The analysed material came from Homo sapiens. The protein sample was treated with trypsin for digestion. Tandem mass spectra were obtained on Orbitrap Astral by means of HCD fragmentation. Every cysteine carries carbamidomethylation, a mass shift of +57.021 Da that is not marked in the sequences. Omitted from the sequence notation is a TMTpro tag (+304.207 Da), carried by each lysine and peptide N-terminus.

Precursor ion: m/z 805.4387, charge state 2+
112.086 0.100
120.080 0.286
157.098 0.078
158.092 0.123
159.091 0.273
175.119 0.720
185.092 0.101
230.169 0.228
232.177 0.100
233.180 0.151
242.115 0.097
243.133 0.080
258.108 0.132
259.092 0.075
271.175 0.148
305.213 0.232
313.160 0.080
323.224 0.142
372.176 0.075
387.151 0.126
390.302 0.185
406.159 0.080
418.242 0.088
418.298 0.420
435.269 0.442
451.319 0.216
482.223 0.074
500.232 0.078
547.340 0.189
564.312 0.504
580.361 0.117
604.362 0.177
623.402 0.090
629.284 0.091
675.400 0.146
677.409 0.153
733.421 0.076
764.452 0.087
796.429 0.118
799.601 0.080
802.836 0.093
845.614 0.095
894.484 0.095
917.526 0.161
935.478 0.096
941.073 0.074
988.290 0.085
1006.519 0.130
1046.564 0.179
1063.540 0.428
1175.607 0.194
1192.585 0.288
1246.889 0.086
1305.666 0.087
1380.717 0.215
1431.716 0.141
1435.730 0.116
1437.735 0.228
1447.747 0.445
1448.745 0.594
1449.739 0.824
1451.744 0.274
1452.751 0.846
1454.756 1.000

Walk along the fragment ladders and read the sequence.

The neutral mass is 1608.863 Da for the 2+ precursor at m/z 805.4387.

y ladder from the C-terminus, baseline water + proton = 19.018:
y1 175.119: +156.101 = R
y3 435.269: +260.150 = a gap that fits F + L/I (order open)
y4 564.312: +129.043 = E
y 935.478: +371.166 = unidentified residues
y 1006.519: +71.041 = A
y 1063.540: +57.021 = G
y 1192.585: +129.045 = E
Remainder from the last y ion to MH+: 417.29 = L/I with the terminal +304.21

b ladder, read from the N-terminal end, beginning with a proton (1.007):
b1 418.298: +417.291 = L/I with the terminal +304.21
b2 547.340: +129.042 = E
b3 604.362: +57.022 = G
b4 675.400: +71.038 = A
b6 917.526: +242.126 = a gap that fits E + L/I (order open)
b7 1046.564: +129.038 = E
b8 1175.607: +129.043 = E
Gap between the last b ion and the whole peptide (MH+, less water): 416.25 = unidentified residues

Sequence with mass gaps: LEGA[gap 242.126]EE[gap 260.150]R. L = Leu or Ile.

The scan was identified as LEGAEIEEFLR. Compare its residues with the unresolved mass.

The gap of 242.126 is EI, calculated 242.127.
The gap of 260.150 is FL, calculated 260.152.
Calculated mass 1608.868 Da; observed 1608.863 Da.

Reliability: almost certain
What each peak is:
R-NH3 immonium 112.086
F immonium 120.080
y_1-NH3 158.092
y_1 175.119
EGA internal 258.108
y_2-NH3 271.175
cleaved tag 305.213
EIE internal 372.176
EGAE internal 387.151
a_1 390.302
EEF internal 406.159
y_3-NH3 418.242
b_1 418.298
y_3 435.269
b_2 547.340
y_4 564.312
b_3 604.362
b_4 675.400
p-H2O^2+ 796.429
b_6 917.526
y_7 935.478
y_8 1006.519
b_7 1046.564
y_9 1063.540
b_8 1175.607
y_10 1192.585